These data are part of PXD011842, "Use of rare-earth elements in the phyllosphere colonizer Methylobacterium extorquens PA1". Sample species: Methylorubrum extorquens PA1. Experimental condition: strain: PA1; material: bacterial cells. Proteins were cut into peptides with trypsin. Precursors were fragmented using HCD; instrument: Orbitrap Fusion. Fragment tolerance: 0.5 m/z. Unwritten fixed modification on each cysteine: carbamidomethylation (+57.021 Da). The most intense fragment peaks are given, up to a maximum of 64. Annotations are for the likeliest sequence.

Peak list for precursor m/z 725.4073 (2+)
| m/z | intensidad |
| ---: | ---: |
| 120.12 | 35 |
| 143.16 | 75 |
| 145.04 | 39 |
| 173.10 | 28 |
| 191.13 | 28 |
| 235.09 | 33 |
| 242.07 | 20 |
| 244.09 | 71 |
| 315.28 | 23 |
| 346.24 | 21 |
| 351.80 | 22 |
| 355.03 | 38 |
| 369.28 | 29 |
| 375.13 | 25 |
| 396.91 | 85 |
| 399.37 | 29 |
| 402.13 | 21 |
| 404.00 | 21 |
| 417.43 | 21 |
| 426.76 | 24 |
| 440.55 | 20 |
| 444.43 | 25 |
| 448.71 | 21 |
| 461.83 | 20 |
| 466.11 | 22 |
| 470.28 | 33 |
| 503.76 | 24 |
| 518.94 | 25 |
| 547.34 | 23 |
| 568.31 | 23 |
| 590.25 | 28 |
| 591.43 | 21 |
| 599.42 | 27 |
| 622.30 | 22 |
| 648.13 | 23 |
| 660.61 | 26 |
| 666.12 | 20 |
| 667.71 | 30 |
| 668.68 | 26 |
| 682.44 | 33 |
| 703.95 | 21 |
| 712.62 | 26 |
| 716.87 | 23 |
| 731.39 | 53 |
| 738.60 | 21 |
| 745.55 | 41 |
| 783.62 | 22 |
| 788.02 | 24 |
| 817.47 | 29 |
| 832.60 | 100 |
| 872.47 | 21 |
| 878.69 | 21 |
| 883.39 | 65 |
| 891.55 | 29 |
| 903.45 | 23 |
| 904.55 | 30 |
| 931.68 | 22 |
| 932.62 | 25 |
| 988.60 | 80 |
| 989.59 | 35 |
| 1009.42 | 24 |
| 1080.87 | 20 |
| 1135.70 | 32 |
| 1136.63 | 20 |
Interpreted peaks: 547.34 is y5, 731.39 is y7, 832.60 is y8, 931.68 is y9, 988.60 is y10, 1135.70 is y11, 568.31 is y11^2+, 173.10 is b2, 244.09 is b3, 315.28 is b4, 903.45 is b10, 145.04 is a2, 120.12 is imm(F), 989.59 is y10 13C, 1136.63 is y11 13C
Match: TAAAFGVTAIVTTAR
Match probability: 99%
Mods: none
Theoretical neutral mass: 1448.7987 Da